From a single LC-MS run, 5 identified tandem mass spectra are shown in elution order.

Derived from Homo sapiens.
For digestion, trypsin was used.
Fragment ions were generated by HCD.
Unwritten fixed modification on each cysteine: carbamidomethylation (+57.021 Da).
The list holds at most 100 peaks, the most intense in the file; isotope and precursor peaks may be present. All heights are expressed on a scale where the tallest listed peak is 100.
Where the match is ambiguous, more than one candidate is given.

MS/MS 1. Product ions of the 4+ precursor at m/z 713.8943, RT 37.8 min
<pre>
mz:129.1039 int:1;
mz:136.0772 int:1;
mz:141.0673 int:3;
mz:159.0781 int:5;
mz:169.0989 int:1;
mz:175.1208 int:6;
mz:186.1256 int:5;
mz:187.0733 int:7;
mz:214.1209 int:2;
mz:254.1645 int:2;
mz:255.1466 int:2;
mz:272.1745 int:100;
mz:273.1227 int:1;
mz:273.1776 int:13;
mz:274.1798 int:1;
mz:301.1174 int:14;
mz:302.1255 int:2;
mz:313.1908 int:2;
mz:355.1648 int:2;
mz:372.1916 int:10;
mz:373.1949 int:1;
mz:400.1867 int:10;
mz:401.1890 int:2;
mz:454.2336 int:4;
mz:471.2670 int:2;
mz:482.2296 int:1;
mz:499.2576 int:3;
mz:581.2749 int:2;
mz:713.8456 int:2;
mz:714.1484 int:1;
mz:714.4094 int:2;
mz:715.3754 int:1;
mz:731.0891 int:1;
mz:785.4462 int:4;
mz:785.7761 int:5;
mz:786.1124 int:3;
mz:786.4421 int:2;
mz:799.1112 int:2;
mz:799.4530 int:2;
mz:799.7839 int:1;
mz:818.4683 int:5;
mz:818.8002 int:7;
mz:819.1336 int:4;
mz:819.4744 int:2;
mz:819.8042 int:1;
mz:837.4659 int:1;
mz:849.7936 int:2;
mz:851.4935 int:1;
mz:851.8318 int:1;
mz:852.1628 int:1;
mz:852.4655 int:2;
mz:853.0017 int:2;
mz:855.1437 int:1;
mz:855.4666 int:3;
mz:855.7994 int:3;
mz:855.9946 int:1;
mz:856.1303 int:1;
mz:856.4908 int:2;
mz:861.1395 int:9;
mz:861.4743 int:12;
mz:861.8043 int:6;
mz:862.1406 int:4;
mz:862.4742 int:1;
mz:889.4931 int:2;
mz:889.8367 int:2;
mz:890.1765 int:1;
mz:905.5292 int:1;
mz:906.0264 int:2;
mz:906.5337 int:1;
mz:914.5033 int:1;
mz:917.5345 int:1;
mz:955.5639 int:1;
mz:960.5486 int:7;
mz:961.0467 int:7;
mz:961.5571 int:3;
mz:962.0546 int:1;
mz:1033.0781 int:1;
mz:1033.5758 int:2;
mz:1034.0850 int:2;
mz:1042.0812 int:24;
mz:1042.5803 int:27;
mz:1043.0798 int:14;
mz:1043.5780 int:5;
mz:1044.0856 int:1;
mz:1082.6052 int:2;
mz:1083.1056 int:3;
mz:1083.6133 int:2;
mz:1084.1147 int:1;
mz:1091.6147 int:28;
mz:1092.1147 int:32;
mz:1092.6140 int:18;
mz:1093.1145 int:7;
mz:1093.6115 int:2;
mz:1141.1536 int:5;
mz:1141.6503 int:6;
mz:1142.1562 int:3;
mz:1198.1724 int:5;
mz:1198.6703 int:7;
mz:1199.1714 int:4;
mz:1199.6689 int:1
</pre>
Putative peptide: GENVVYSEVRIIQEKKKHAVASDPR, 90%
Identified fragments:
* 136.0772 = imm(Y)
* 159.0781 = a2
* 175.1208 = y1
* 186.1256 = internal NV-CO
* 187.0733 = b2
* 214.1209 = internal NV
* 254.1645 = y2-H2O
* 255.1466 = y2-NH3
* 272.1745 = y2
* 273.1227 = a3
* 273.1776 = y2 13C
* 274.1798 = y2 13C2
* 301.1174 = b3
* 313.1908 = internal NVV
* 372.1916 = a4
* 373.1949 = a4 13C
* 400.1867 = b4
* 401.1890 = b4 13C
* 482.2296 = b5-NH3
* 499.2576 = b5
* 731.0891 = y19^3+
* 785.4462 = y20^3+
* 785.7761 = y20^3+ 13C
* 786.1124 = y20^3+ 13C2
* 786.4421 = y20^3+ 13C3
* 818.4683 = y21^3+
* 818.8002 = y21^3+ 13C
* 819.1336 = y21^3+ 13C2
* 819.4744 = y21^3+ 13C3
* 851.4935 = y22^3+
* 851.8318 = y22^3+ 13C
* 852.1628 = y22^3+ 13C2
* 861.1395 = b23^3+
* 861.4743 = b23^3+ 13C
* 861.8043 = b23^3+ 13C2
* 862.1406 = b23^3+ 13C3
* 1091.6147 = y10-NH3
* 1092.6140 = y10-NH3 13C
* 1093.6115 = y10-NH3 13C2

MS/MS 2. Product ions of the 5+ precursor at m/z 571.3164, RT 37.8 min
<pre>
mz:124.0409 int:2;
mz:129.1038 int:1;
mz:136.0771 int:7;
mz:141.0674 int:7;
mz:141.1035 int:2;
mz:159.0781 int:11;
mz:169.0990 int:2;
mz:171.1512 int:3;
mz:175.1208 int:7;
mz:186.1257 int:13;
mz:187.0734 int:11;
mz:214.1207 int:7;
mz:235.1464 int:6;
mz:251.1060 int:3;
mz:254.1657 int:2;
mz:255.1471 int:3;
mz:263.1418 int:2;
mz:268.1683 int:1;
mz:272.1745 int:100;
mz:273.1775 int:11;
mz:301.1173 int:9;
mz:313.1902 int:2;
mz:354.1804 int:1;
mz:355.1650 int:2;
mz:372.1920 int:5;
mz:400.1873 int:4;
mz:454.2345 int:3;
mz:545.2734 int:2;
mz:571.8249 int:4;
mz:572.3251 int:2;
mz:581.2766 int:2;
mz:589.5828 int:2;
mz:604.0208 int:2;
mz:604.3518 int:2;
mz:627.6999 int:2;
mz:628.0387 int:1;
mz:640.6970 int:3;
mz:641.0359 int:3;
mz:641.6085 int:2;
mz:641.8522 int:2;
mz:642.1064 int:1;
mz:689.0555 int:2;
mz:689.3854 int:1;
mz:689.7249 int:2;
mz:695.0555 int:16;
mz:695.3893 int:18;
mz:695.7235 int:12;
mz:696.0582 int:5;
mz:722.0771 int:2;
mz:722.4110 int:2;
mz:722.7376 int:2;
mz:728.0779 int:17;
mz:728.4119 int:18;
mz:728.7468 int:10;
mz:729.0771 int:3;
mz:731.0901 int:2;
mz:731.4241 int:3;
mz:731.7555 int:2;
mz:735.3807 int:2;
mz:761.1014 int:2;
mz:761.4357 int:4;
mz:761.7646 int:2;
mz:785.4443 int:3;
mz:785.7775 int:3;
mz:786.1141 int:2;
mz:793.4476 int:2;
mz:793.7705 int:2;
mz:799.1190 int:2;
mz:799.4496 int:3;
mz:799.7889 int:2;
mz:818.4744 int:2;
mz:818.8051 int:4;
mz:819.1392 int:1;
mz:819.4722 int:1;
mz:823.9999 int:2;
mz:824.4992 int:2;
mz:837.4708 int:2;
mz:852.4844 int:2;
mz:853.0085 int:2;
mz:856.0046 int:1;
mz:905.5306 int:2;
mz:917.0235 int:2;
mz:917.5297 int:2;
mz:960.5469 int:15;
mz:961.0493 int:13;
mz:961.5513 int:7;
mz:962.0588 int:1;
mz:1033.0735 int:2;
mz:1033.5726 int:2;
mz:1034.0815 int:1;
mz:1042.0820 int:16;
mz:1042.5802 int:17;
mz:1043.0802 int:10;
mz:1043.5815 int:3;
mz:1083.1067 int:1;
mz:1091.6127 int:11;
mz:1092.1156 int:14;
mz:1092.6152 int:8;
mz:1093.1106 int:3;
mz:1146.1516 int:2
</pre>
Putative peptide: GENVVYSEVRIIQEKKKHAVASDPR, 90%
Identified fragments:
* 136.0771 = imm(Y)
* 159.0781 = a2
* 175.1208 = y1
* 186.1257 = internal NV-CO
* 187.0734 = b2
* 214.1207 = internal NV
* 235.1464 = internal VY-CO
* 251.1060 = internal YS
* 254.1657 = y2-H2O
* 255.1471 = y2-NH3
* 263.1418 = internal VY
* 272.1745 = y2
* 273.1775 = y2 13C
* 301.1173 = b3
* 313.1902 = internal NVV
* 372.1920 = a4
* 400.1873 = b4
* 545.2734 = y5
* 731.0901 = y19^3+
* 731.4241 = y19^3+ 13C
* 731.7555 = y19^3+ 13C2
* 785.4443 = y20^3+
* 785.7775 = y20^3+ 13C
* 786.1141 = y20^3+ 13C2
* 818.4744 = y21^3+
* 818.8051 = y21^3+ 13C
* 819.1392 = y21^3+ 13C2
* 819.4722 = y21^3+ 13C3
* 1091.6127 = y10-NH3
* 1092.6152 = y10-NH3 13C
* 1146.1516 = b20-NH3^2+

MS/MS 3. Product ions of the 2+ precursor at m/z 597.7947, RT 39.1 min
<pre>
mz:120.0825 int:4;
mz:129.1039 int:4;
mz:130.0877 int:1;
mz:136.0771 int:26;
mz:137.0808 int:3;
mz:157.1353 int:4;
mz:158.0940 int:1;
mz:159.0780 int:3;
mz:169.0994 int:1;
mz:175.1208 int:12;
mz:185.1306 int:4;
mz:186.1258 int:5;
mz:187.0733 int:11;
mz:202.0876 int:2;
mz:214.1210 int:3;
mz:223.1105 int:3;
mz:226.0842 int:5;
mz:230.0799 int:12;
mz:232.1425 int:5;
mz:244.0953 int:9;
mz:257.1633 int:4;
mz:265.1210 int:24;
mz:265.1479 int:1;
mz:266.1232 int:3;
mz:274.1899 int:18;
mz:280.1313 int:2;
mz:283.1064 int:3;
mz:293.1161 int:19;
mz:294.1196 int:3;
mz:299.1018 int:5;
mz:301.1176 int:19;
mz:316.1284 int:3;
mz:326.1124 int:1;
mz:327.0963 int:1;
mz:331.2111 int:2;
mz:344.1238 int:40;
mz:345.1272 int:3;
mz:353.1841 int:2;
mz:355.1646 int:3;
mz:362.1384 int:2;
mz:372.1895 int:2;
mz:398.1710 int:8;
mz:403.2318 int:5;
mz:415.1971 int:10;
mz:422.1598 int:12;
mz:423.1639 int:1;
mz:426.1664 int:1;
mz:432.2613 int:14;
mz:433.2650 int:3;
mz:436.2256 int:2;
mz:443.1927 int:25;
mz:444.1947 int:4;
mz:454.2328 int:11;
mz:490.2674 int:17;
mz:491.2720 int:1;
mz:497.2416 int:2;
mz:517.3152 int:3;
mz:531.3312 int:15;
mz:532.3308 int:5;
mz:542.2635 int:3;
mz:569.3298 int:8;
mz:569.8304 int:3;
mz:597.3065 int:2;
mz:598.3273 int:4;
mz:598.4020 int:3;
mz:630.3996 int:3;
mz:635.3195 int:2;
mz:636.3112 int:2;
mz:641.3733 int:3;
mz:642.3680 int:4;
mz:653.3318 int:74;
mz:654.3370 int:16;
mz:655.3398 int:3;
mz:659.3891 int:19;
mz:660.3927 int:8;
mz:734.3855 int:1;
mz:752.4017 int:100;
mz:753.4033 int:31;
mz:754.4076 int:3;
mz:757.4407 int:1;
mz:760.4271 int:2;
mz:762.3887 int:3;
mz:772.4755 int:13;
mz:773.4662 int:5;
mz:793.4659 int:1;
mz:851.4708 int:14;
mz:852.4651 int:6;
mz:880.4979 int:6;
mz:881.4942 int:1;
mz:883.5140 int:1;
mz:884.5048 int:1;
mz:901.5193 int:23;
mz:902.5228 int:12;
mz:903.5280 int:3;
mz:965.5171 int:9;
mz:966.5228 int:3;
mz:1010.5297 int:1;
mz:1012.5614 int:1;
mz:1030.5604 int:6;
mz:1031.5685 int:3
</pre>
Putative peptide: (carb)-GENVVYSEVR, 99%
Identified fragments:
* 136.0771 = imm(Y)
* 137.0808 = imm(Y) 13C
* 158.0940 = y1-NH3
* 175.1208 = y1
* 186.1258 = internal NV-CO
* 214.1210 = internal NV
* 226.0842 = internal EN-H2O
* 230.0799 = b2
* 244.0953 = internal EN
* 257.1633 = y2-NH3
* 274.1899 = y2
* 316.1284 = a3
* 326.1124 = b3-H2O
* 327.0963 = b3-NH3
* 344.1238 = b3
* 345.1272 = b3 13C
* 403.2318 = y3
* 415.1971 = a4
* 426.1664 = b4-NH3
* 443.1927 = b4
* 444.1947 = b4 13C
* 490.2674 = y4
* 491.2720 = y4 13C
* 542.2635 = b5
* 635.3195 = y5-H2O
* 636.3112 = y5-NH3
* 653.3318 = y5
* 654.3370 = y5 13C
* 655.3398 = y5 13C2
* 734.3855 = y6-H2O
* 752.4017 = y6
* 753.4033 = y6 13C
* 754.4076 = y6 13C2
* 851.4708 = y7
* 965.5171 = y8
* 966.5228 = y8 13C

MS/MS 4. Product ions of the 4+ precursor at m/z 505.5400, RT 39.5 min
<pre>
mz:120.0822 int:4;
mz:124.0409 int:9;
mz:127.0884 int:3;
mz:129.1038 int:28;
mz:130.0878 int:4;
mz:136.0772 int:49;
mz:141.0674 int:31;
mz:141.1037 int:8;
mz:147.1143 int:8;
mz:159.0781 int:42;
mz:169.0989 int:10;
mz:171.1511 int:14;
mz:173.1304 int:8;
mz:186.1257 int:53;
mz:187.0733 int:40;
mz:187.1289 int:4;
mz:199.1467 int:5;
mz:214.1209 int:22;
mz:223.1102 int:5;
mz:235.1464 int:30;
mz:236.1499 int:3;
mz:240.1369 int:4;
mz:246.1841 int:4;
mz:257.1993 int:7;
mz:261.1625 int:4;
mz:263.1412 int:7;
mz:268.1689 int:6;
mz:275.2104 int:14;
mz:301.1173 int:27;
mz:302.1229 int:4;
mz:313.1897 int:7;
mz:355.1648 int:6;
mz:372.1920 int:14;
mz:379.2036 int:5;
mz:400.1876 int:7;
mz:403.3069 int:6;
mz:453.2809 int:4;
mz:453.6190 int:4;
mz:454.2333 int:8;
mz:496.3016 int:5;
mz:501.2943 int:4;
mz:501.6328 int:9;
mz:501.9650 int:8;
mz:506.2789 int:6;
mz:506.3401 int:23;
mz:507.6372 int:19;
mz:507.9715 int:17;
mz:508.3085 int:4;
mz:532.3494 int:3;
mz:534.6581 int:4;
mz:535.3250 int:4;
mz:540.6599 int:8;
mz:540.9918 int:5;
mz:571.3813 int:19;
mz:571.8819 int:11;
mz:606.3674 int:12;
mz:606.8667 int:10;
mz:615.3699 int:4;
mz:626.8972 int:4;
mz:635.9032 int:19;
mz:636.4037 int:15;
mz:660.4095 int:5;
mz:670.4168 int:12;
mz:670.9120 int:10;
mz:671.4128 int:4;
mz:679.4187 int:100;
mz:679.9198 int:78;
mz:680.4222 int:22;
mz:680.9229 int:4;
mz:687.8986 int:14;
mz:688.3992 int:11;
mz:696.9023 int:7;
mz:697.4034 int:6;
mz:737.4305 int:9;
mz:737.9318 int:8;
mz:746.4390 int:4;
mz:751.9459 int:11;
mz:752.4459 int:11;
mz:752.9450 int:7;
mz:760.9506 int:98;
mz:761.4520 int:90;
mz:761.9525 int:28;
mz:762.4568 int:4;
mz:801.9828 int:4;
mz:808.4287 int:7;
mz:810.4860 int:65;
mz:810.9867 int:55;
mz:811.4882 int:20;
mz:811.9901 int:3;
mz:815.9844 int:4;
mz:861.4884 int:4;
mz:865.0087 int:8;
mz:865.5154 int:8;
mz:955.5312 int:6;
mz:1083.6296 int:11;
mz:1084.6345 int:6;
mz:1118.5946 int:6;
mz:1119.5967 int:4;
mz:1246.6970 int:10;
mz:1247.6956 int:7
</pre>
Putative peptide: GENVVYSEVRIIQEKKK, 99%
Identified fragments:
* 129.1038 = y1-H2O
* 130.0878 = y1-NH3
* 136.0772 = imm(Y)
* 147.1143 = y1
* 159.0781 = a2
* 171.1511 = internal VV-CO
* 186.1257 = internal NV-CO
* 187.0733 = b2
* 187.1289 = internal NV-CO 13C
* 199.1467 = internal VV
* 214.1209 = internal NV
* 235.1464 = internal VY-CO
* 236.1499 = internal VY-CO 13C
* 257.1993 = y2-H2O
* 263.1412 = internal VY
* 275.2104 = y2
* 301.1173 = b3
* 302.1229 = b3 13C
* 313.1897 = internal NVV
* 372.1920 = a4
* 400.1876 = b4
* 403.3069 = y3
* 453.2809 = y11^3+
* 453.6190 = y11^3+ 13C
* 507.6372 = y12^3+
* 507.9715 = y12^3+ 13C
* 508.3085 = y12^3+ 13C2
* 532.3494 = y4
* 540.6599 = y13^3+
* 540.9918 = y13^3+ 13C
* 571.3813 = y9^2+
* 571.8819 = y9^2+ 13C
* 626.8972 = y10-H2O^2+
* 635.9032 = y10^2+
* 636.4037 = y10^2+ 13C
* 660.4095 = y5
* 670.4168 = y11-H2O^2+
* 679.4187 = y11^2+
* 679.9198 = y11^2+ 13C
* 680.4222 = y11^2+ 13C2
* 680.9229 = y11^2+ 13C3
* 751.9459 = y12-H2O^2+
* 752.4459 = y12-H2O^2+ 13C
* 752.9450 = y12-H2O^2+ 13C2
* 760.9506 = y12^2+
* 761.4520 = y12^2+ 13C
* 761.9525 = y12^2+ 13C2
* 762.4568 = y12^2+ 13C3
* 810.4860 = y13^2+
* 810.9867 = y13^2+ 13C
* 811.4882 = y13^2+ 13C2
* 811.9901 = y13^2+ 13C3

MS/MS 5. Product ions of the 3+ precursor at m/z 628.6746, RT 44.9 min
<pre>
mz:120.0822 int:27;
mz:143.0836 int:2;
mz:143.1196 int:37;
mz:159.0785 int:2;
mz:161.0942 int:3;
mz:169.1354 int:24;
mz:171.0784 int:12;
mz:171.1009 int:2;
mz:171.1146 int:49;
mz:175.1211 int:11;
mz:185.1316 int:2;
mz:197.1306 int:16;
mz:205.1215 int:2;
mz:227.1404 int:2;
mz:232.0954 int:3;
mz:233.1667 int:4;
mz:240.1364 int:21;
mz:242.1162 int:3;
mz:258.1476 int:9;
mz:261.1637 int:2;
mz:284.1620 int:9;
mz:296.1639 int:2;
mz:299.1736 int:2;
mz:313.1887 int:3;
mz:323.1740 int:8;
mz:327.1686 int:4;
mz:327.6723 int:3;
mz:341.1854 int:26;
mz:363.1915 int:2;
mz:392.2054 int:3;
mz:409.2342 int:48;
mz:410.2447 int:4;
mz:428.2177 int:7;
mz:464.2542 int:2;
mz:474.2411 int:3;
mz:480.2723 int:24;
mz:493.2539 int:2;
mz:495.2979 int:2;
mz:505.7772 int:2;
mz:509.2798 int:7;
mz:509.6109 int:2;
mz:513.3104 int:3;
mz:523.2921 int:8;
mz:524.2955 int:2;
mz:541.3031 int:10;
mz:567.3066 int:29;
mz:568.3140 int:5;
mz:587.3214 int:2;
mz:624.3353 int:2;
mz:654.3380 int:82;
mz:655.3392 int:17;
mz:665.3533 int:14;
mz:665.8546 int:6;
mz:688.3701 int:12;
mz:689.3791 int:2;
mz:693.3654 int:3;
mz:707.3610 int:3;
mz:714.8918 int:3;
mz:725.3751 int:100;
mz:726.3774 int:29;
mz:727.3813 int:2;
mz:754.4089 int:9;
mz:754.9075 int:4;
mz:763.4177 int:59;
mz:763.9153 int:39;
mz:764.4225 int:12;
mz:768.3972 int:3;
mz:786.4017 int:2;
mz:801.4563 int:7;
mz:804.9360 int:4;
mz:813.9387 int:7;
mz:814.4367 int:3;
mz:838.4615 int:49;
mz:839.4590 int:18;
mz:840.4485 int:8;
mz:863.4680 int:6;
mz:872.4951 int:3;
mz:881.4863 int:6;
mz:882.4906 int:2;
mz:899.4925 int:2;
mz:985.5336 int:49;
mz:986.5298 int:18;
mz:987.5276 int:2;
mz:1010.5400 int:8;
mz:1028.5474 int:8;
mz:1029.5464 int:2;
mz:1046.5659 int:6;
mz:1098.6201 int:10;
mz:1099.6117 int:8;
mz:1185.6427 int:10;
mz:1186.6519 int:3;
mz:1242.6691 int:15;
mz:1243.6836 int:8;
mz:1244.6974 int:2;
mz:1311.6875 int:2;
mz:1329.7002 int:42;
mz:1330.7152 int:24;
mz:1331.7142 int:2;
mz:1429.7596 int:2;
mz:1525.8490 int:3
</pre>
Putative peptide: VASTPVSGSLFLASSAPHR, 99%
Identified fragments:
* 120.0822 = imm(F)
* 143.1196 = a2
* 159.0785 = internal AS
* 169.1354 = internal PV-CO
* 171.1146 = b2
* 175.1211 = y1
* 185.1316 = internal LA
* 197.1306 = internal PV
* 205.1215 = y3^2+
* 232.0954 = internal SGS
* 233.1667 = internal LF-CO
* 240.1364 = b3-H2O
* 258.1476 = b3
* 261.1637 = internal LF
* 284.1620 = internal PVS
* 341.1854 = b4-H2O
* 363.1915 = y7^2+
* 392.2054 = y3-NH3
* 409.2342 = y3
* 428.2177 = internal PVSGS
* 480.2723 = y4
* 541.3031 = y10-NH3^2+
* 567.3066 = y5
* 568.3140 = y5 13C
* 624.3353 = b7-H2O
* 654.3380 = y6
* 655.3392 = y6 13C
* 665.3533 = y13^2+
* 665.8546 = y13^2+ 13C
* 707.3610 = y7-H2O
* 714.8918 = y14^2+
* 725.3751 = y7
* 726.3774 = y7 13C
* 727.3813 = y7 13C2
* 754.4089 = y15-H2O^2+
* 754.9075 = y15-H2O^2+ 13C
* 763.4177 = y15^2+
* 763.9153 = y15^2+ 13C
* 764.4225 = y15^2+ 13C2
* 768.3972 = b9-H2O
* 786.4017 = b9
* 804.9360 = y16-H2O^2+
* 813.9387 = y16^2+
* 814.4367 = y16^2+ 13C
* 838.4615 = y8
* 839.4590 = y8 13C
* 881.4863 = b10-H2O
* 882.4906 = b10-H2O 13C
* 899.4925 = b10
* 985.5336 = y9
* 986.5298 = y9 13C
* 987.5276 = y9 13C2
* 1028.5474 = b11-H2O
* 1029.5464 = b11-H2O 13C
* 1046.5659 = b11
* 1098.6201 = y10
* 1185.6427 = y11
* 1186.6519 = y11 13C
* 1242.6691 = y12
* 1311.6875 = y13-H2O
* 1329.7002 = y13